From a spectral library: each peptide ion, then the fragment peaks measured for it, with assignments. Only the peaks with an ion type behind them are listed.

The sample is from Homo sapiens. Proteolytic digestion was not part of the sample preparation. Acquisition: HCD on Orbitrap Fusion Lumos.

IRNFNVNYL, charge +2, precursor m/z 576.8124
120.081	11	imm(F)
132.102	6	y1
136.076	64	imm(Y)
214.119	4	NV internal
250.119	12	NY-CO internal
253.166	5	b2-NH3
270.193	4	b2
278.114	6	NY internal
295.165	23	y2
323.177	9	b5++
421.220	5	b7-NH3++
511.265	12	b8++
531.305	7	b4
568.300	7	p-NH3++
628.326	3	b5-NH3
645.347	45	b5
716.421	25	a6
744.416	32	b6
830.466	10	a7
841.433	6	b7-NH3
858.459	100	b7
993.527	12	a8
1021.522	14	b8
Match confidence: 99%